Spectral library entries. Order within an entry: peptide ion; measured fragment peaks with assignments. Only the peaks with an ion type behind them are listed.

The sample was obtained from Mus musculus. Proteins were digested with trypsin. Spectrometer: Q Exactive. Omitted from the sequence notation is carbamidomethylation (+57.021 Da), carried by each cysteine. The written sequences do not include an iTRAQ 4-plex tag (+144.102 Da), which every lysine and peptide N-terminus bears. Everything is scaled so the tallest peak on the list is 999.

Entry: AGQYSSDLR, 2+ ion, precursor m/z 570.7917
101.071 13 immonium Q
112.087 13 immonium R-NH3
136.076 27 immonium Y
145.108 89 cleaved tag
157.109 12 y1-H2O
158.093 61 y1-NH3
175.119 256 y1
186.087 23 int GQ
188.151 50 a1
216.146 55 b1
251.103 15 int YS
270.192 12 y2-H2O
271.176 95 y2-NH3
272.088 13 int SSD-H2O
273.168 31 b2
288.203 999 y2
290.098 23 int SSD
349.151 12 int GQY
373.232 92 a3
386.203 14 y3-NH3
401.227 232 b3
453.162 19 int YSSD
473.235 11 y4-NH3
490.263 12 y4
536.296 67 a4
560.269 13 y5-NH3
562.279 14 parent-NH3 2+
564.290 90 b4
577.295 44 y5
623.328 12 a5
633.313 35 b5-H2O
651.323 30 b5
720.344 27 b6-H2O
738.356 14 b6
740.358 71 y6
835.371 27 b7-H2O
836.360 26 b7-NH3
851.390 19 y7-NH3
853.382 175 b7
868.416 22 y7
907.427 10 y8-H2O
908.414 15 y8-NH3
925.438 164 y8
Estimated confidence: 99%

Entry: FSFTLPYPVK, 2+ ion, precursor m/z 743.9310
120.081 171 immonium F
136.076 110 immonium Y
145.108 207 cleaved tag
169.133 48 int PV-CO
197.128 31 int PV
233.128 86 int PY-CO
235.107 38 int SF
261.123 115 int PY
264.183 46 a1
291.215 640 y1
292.178 135 b1
358.176 38 int PYP
361.199 32 b2-H2O
379.209 87 b2
390.283 99 y2
487.336 999 y3
498.283 171 a3
508.267 68 b3-H2O
526.279 153 b3
599.329 37 a4
609.315 481 b4-H2O
627.321 107 b4
650.400 156 y4
722.398 83 b5-H2O
740.410 62 b5
747.452 369 y5
860.539 46 y6
Estimated confidence: 99%

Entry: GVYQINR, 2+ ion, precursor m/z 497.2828
101.071 72 immonium Q
112.087 97 immonium R-NH3
136.076 497 immonium Y
145.109 457 cleaved tag
158.093 228 y1-NH3
174.136 246 a1
175.119 999 y1
202.130 557 b1
272.135 303 y2-NH3
273.204 391 a2
289.162 120 y2
292.129 445 int YQ
301.199 482 b2
385.219 128 y3-NH3
391.197 69 int VYQ
402.246 181 y3
436.268 219 a3
464.263 539 b3
488.770 118 parent-NH3 2+
513.277 93 y4-NH3
530.305 246 y4
564.327 135 a4
592.322 692 b4
676.342 84 y5-NH3
693.368 615 y5
705.405 91 b5
792.438 289 y6
Estimated confidence: 99%

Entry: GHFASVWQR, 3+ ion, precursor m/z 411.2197
110.071 189 immonium H
120.081 999 immonium F
145.108 298 cleaved tag
158.092 80 y1-NH3
159.092 371 immonium W
170.098 48 b2 2+
175.119 338 y1
202.130 58 b1
243.633 96 b3 2+
286.151 135 y2-NH3
303.178 119 y2
311.195 228 a2
313.663 54 b5-H2O 2+
315.145 55 int WQ
339.190 629 b2
458.264 79 a3
472.230 59 y3-NH3
486.259 101 b3
489.257 295 y3
588.323 88 y4
626.317 63 b5-H2O
675.357 181 y5
746.394 59 y6
Estimated confidence: 99%